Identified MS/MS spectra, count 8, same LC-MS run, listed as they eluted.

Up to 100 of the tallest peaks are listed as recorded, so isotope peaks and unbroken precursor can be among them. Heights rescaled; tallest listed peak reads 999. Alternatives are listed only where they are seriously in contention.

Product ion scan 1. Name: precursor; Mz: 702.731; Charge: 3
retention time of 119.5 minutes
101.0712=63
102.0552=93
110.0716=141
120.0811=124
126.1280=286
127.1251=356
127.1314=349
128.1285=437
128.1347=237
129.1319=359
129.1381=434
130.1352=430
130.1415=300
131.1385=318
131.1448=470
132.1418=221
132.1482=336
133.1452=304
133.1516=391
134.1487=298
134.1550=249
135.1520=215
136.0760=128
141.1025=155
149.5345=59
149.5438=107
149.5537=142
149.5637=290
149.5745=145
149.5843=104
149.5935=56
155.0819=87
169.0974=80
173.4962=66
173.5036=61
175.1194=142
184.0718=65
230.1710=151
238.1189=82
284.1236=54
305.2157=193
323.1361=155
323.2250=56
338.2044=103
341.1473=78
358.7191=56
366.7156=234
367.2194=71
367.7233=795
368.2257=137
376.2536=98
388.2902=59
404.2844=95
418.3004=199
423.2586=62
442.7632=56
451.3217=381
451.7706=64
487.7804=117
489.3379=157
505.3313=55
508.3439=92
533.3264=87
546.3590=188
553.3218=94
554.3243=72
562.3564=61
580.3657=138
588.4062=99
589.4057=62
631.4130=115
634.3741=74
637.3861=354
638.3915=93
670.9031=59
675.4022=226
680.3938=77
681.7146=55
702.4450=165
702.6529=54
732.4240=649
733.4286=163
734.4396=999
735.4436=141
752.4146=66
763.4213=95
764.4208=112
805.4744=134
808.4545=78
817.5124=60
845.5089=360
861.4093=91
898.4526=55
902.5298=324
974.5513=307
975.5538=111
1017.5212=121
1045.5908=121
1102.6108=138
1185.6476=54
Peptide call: [+304.2071]-LQEGLEAGTPAPGEK[+304.2071] selected as M+1
ID confidence: confident, 99%
Mods: a TMTpro tag on the N-terminus and a TMTpro tag on K15; Elemental formula: C80[13C]14H155N19[15N]4O30; Cleavages seen: 14 of 14
Fragment annotation: immonium Q 101.07, immonium E 102.06, tag reporter 126.13, tag reporter 127.13, tag reporter 127.13, tag reporter 128.13, tag reporter 128.13, tag reporter 129.13, tag reporter 129.14, tag reporter 130.14, tag reporter 130.14, tag reporter 131.14, tag reporter 131.14, tag reporter 132.14, tag reporter 132.15, tag reporter 133.15, tag reporter 133.15, tag reporter 134.15, tag reporter 134.16, tag reporter 135.15, int(PA-CO) 141.10, int(PG) 155.08, int(PA) 169.10, int(PGE) 284.12, intact tag 305.22, y4-H2O^2 358.72, y4^2 367.72, y4^2+i 368.23, b1 418.30, y6-H2O^2 442.76, y1 451.32, y6^2 451.77, b2 546.36, y2-H2O 562.36, y2 580.37, y3 637.39, y3+i 638.39, b3 675.40, b4 732.42, b4+i 733.43, y4 734.44, y4+i 735.44, y5 805.47, a5 817.51, b5 845.51, y6 902.53, b6 974.55, b6+i 975.55, b7 1045.59, b8 1102.61, b9-H2O 1185.65

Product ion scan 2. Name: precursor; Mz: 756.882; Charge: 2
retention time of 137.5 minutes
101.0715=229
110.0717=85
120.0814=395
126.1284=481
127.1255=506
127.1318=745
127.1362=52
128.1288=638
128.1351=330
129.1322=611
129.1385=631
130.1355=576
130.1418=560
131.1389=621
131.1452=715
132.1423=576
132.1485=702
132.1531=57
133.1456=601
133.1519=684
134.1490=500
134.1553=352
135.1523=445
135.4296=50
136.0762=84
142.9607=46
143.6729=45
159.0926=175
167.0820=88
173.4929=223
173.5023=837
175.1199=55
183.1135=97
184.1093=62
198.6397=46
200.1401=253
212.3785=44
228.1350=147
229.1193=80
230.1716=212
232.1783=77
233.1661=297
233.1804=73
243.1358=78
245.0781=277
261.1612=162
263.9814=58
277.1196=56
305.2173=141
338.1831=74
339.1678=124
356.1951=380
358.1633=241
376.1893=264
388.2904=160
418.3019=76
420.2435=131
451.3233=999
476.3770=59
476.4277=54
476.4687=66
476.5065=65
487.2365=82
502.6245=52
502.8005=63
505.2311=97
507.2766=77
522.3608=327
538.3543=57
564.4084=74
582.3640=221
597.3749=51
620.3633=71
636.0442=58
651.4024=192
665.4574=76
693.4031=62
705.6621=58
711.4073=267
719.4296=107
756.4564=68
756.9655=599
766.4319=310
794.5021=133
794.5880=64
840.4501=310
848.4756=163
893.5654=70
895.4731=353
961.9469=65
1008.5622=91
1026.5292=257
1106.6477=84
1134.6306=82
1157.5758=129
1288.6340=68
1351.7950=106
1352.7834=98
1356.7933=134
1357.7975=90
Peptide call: NLQMWEEMK[+304.2071]
ID confidence: confident, 99%
Mods: a TMTpro tag on K9; Elemental formula: C60[13C]7H106N14[15N]2O19S2; Cleavages seen: 7 of 8
Fragment annotation: immonium Q 101.07, tag reporter 126.13, tag reporter 127.13, tag reporter 127.13, tag reporter 127.14, tag reporter 128.13, tag reporter 128.14, tag reporter 129.13, tag reporter 129.14, tag reporter 130.14, tag reporter 130.14, tag reporter 131.14, tag reporter 131.15, tag reporter 132.14, tag reporter 132.15, tag reporter 132.15, tag reporter 133.15, tag reporter 133.15, tag reporter 134.15, tag reporter 134.16, tag reporter 135.15, immonium W 159.09, a2 200.14, b2 228.14, intact tag 305.22, b3-H2O 338.18, b3-NH3 339.17, b3 356.20, y1 451.32, b4 487.24, y2 582.36, y3-H2O 693.40, y3 711.41, y4 840.45, y5 1026.53, y6 1157.58

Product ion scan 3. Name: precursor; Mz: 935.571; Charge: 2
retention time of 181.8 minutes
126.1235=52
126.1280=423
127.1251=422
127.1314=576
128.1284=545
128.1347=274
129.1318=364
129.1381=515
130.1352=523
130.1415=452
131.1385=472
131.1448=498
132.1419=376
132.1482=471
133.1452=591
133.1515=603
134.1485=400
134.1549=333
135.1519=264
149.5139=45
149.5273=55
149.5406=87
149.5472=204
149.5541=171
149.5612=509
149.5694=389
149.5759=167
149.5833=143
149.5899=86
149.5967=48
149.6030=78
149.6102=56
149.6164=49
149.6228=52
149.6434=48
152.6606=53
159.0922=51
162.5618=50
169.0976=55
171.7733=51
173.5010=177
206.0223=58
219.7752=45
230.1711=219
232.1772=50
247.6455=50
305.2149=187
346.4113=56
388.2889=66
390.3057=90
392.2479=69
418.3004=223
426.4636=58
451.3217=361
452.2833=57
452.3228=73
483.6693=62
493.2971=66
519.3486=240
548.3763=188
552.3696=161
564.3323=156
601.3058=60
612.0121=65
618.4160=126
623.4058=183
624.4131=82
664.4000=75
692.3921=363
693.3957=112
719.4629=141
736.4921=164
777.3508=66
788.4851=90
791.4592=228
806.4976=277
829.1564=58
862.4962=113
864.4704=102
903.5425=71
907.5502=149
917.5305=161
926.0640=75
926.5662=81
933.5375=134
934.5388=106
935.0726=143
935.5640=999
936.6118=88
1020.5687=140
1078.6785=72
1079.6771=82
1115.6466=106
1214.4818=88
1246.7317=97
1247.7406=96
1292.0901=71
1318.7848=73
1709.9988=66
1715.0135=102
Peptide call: [+304.2071]-STAQVAASLLATK[+304.2071] selected as M+1
ID confidence: confident, 99%
Mods: a TMTpro tag on the N-terminus and a TMTpro tag on K13; Elemental formula: C70[13C]14H147N17[15N]4O25; Cleavages seen: 12 of 12
Fragment annotation: tag reporter 126.12, tag reporter 126.13, tag reporter 127.13, tag reporter 127.13, tag reporter 128.13, tag reporter 128.13, tag reporter 129.13, tag reporter 129.14, tag reporter 130.14, tag reporter 130.14, tag reporter 131.14, tag reporter 131.14, tag reporter 132.14, tag reporter 132.15, tag reporter 133.15, tag reporter 133.15, tag reporter 134.15, tag reporter 134.15, tag reporter 135.15, intact tag 305.21, b1 392.25, y1 451.32, y1+i 452.32, b2 493.30, y2 552.37, b3 564.33, y3 623.41, y3+i 624.41, a4 664.40, b4 692.39, b4+i 693.40, y4-NH3 719.46, y4 736.49, b5 791.46, b6 862.50, precursor-H2O^2 926.06, precursor-H2O^2+i 926.57, b7 933.54, b7+i 934.54, precursor^2 935.07, b8 1020.57, y8 1078.68, y8+i 1079.68, b9-H2O 1115.65, b10 1246.73, b10+i 1247.74

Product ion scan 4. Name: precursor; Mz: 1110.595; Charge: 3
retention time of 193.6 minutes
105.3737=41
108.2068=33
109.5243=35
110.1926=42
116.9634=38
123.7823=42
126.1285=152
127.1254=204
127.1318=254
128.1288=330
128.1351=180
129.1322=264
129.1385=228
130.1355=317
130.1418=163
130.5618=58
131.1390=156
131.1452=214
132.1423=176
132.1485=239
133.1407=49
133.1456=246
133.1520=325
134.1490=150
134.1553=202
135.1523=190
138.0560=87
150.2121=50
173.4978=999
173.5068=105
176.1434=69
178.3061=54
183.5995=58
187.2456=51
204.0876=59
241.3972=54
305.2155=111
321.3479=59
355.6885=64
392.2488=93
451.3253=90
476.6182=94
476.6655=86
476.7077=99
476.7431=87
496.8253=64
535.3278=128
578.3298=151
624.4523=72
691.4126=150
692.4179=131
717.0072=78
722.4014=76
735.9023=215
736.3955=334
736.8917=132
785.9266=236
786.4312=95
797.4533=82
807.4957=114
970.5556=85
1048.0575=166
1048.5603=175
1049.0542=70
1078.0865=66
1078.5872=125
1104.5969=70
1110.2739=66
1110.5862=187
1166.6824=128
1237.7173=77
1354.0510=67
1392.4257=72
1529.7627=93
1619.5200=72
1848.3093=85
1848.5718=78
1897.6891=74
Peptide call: [+304.2071]-C[+57.0215]TTEENK[+304.2071]VPYFNAPVYLENK[+304.2071] selected as M+1
ID confidence: probable, 85%
Mods: a TMTpro tag on the N-terminus, carbamidomethylation on C1, a TMTpro tag on K7 and a TMTpro tag on K20; Elemental formula: C132[13C]21H237N29[15N]6O44S; Cleavages seen: 7 of 19
Fragment annotation: tag reporter 126.13, tag reporter 127.13, tag reporter 127.13, tag reporter 128.13, tag reporter 128.14, tag reporter 129.13, tag reporter 129.14, tag reporter 130.14, tag reporter 130.14, tag reporter 131.14, tag reporter 131.15, tag reporter 132.14, tag reporter 132.15, tag reporter 133.14, tag reporter 133.15, tag reporter 133.15, tag reporter 134.15, tag reporter 134.16, tag reporter 135.15, intact tag 305.22, y1 451.33, b7^2 736.40, b7^2+i 736.89, b8^2 785.93, b8^2+i 786.43, y4 807.50, y5 970.56, precursor-NH3^3 1104.60, precursor^3 1110.27, y7 1166.68, y8 1237.72

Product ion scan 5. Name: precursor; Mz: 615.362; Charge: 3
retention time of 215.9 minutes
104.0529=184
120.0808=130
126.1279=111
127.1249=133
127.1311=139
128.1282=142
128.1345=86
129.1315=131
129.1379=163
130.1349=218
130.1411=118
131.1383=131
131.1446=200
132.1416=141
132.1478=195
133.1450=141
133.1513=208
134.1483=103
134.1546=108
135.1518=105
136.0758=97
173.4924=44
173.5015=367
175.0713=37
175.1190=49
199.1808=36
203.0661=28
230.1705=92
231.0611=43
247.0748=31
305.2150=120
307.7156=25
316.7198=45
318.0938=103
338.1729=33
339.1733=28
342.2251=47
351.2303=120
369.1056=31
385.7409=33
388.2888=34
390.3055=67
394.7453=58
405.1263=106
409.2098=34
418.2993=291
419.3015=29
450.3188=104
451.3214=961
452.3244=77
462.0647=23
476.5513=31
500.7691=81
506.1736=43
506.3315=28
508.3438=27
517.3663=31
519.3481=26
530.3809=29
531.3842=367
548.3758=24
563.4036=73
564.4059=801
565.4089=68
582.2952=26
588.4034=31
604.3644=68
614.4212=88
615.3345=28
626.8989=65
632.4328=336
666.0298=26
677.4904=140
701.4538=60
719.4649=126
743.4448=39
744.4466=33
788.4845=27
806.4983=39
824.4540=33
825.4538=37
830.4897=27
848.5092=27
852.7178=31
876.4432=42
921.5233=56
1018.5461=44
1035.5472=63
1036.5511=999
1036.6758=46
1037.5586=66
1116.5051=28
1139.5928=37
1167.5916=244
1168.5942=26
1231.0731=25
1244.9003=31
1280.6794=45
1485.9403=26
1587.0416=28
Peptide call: [+304.2071]-ILTSSDDMLIK[+304.2071]
ID confidence: confident, 99%
Mods: a TMTpro tag on the N-terminus and a TMTpro tag on K11; Elemental formula: C69[13C]14H144N14[15N]4O25S; Cleavages seen: 10 of 10
Fragment annotation: immonium M 104.05, tag reporter 126.13, tag reporter 127.12, tag reporter 127.13, tag reporter 128.13, tag reporter 128.13, tag reporter 129.13, tag reporter 129.14, tag reporter 130.13, tag reporter 130.14, tag reporter 131.14, tag reporter 131.14, tag reporter 132.14, tag reporter 132.15, tag reporter 133.15, tag reporter 133.15, tag reporter 134.15, tag reporter 134.15, tag reporter 135.15, int(SS) 175.07, int(SD) 203.07, int(DD) 231.06, int(DM) 247.07, intact tag 305.22, int(SDD) 318.09, a1 390.31, int(SSDD) 405.13, b1 418.30, b1+i 419.30, y1 451.32, y1+i 452.32, b2 531.38, y2 564.41, y2+i 565.41, b3 632.43, y3 677.49, b4-H2O 701.45, b4 719.46, b5-H2O 788.48, b5 806.50, b6 921.52, b7-H2O 1018.55, b7 1036.55, b7+i 1037.56, a8 1139.59, b8 1167.59, b8+i 1168.59, b9 1280.68

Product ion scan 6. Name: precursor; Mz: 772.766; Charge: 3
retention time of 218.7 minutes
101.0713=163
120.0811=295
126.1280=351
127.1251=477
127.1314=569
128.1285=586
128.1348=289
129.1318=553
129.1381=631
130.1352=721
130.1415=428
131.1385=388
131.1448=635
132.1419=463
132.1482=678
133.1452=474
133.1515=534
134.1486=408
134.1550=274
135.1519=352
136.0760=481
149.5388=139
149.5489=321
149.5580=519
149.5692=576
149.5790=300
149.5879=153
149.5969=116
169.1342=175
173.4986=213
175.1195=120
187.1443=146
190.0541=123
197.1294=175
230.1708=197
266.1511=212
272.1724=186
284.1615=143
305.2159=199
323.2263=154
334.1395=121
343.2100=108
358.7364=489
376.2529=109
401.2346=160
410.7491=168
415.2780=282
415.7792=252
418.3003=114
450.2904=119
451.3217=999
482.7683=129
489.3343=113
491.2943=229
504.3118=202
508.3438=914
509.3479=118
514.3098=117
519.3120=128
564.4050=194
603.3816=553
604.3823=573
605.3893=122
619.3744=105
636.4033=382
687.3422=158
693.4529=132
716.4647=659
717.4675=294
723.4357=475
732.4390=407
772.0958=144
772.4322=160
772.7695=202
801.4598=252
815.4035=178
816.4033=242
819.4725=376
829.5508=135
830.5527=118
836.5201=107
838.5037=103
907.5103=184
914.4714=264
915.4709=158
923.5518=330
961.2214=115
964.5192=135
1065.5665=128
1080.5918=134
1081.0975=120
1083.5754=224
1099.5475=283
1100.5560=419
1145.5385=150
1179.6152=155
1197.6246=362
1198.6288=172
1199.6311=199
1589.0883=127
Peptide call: [+304.2071]-AQVLLSEAVGQVQSQEAPR selected as M+2
ID confidence: confident, 99%
Mods: a TMTpro tag on the N-terminus; Elemental formula: C93[13C]7H169N27[15N]2O33; Cleavages seen: 12 of 18
Fragment annotation: immonium Q 101.07, tag reporter 126.13, tag reporter 127.13, tag reporter 127.13, tag reporter 128.13, tag reporter 128.13, tag reporter 129.13, tag reporter 129.14, tag reporter 130.14, tag reporter 130.14, tag reporter 131.14, tag reporter 131.14, tag reporter 132.14, tag reporter 132.15, tag reporter 133.15, tag reporter 133.15, tag reporter 134.15, tag reporter 134.16, tag reporter 135.15, y1 175.12, y2 272.17, intact tag 305.22, y3 343.21, b1 376.25, b2 504.31, b3 603.38, b3+i 604.38, b3+2i 605.39, y6 687.34, b4 716.46, b4+i 717.47, precursor^3 772.10, precursor^3+i 772.43, precursor^3+2i 772.77, y7 815.40, y7+i 816.40, b5 829.55, b5+i 830.55, y8 914.47, y8+i 915.47, y10 1099.55, y10+i 1100.56

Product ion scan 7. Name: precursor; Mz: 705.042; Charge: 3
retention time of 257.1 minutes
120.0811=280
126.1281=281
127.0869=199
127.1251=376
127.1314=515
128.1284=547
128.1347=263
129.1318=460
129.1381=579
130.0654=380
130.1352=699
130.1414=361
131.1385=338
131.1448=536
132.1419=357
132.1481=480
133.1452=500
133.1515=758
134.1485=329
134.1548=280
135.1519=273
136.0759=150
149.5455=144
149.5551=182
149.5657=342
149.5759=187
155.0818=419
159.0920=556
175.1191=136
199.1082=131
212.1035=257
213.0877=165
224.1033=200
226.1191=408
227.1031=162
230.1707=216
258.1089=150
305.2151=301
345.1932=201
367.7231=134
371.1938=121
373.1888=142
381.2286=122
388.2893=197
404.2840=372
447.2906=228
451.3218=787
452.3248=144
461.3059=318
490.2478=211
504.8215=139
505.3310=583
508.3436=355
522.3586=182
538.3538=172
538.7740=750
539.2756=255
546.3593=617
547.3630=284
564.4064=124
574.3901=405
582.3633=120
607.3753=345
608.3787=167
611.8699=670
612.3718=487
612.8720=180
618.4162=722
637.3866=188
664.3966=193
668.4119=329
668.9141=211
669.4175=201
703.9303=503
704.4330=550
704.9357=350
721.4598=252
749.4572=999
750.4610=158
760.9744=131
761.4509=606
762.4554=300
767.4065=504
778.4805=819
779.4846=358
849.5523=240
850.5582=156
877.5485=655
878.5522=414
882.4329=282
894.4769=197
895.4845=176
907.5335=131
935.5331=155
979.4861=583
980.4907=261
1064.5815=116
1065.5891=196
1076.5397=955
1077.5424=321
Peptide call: [+304.2071]-VTIMWTPPDSVVSGYR selected as M+1
ID confidence: confident, 99%
Mods: a TMTpro tag on the N-terminus; Elemental formula: C90[13C]7H151N21[15N]2O27S; Cleavages seen: 10 of 15
Fragment annotation: tag reporter 126.13, tag reporter 127.13, tag reporter 127.13, tag reporter 128.13, tag reporter 128.13, tag reporter 129.13, tag reporter 129.14, tag reporter 130.14, tag reporter 130.14, tag reporter 131.14, tag reporter 131.14, tag reporter 132.14, tag reporter 132.15, tag reporter 133.15, tag reporter 133.15, tag reporter 134.15, tag reporter 134.15, tag reporter 135.15, immonium Y 136.08, immonium W 159.09, y1 175.12, intact tag 305.22, b1 404.28, y9^2 490.25, b2 505.33, y10^2 538.77, y10^2+i 539.28, b3 618.42, a4 721.46, b4 749.46, b4+i 750.46, y7 767.41, y8 882.43, b5 935.53, y9 979.49, y9+i 980.49, y10 1076.54, y10+i 1077.54

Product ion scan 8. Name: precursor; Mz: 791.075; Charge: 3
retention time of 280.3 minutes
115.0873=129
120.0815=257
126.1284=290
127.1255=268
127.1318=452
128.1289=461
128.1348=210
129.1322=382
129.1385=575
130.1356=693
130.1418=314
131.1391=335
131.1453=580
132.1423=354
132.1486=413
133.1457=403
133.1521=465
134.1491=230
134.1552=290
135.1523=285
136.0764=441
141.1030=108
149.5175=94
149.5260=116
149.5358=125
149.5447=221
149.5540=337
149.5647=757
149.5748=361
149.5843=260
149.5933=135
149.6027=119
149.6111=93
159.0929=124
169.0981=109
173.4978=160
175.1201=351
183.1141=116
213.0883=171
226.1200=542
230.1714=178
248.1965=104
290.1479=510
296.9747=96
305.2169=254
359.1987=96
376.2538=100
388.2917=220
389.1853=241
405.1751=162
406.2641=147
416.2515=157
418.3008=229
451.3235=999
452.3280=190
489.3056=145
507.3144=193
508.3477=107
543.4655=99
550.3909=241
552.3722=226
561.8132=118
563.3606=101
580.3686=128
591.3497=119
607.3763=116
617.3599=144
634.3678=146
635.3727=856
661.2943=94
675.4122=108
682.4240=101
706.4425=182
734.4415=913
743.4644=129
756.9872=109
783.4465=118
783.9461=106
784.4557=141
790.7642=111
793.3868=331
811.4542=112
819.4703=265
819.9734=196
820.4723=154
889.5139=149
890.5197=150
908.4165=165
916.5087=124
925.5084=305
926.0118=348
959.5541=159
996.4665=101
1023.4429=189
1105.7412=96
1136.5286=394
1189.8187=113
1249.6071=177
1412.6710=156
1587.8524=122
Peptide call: [+304.2071]-TTQVPQYILDDFIQN[+0.9840]DR
ID confidence: confident, 99%
Mods: a TMTpro tag on the N-terminus and deamidation on N15; Elemental formula: C99[13C]7H164N24[15N]2O35; Cleavages seen: 13 of 16
Fragment annotation: immonium F 120.08, tag reporter 126.13, tag reporter 127.13, tag reporter 127.13, tag reporter 128.13, tag reporter 128.13, tag reporter 129.13, tag reporter 129.14, tag reporter 130.14, tag reporter 130.14, tag reporter 131.14, tag reporter 131.15, tag reporter 132.14, tag reporter 132.15, tag reporter 133.15, tag reporter 133.15, tag reporter 134.15, tag reporter 134.16, tag reporter 135.15, immonium Y 136.08, y1 175.12, y2 290.15, intact tag 305.22, int(PQY) 389.19, y3 405.18, b1 406.26, b2-H2O 489.31, b2 507.31, a3 607.38, b3-H2O 617.36, b3 635.37, a4 706.44, b4 734.44, y6 793.39, y7 908.42, b6 959.55, y8 1023.44, y9 1136.53, y10 1249.61, y11 1412.67

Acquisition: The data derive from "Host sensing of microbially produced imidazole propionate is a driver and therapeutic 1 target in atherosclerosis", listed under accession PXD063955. Sample from Mus musculus. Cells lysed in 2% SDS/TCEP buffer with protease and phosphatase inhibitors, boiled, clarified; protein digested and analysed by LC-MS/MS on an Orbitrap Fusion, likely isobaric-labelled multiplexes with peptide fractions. Protease: trypsin. How were the spectra acquired? On Orbitrap Fusion, using HCD.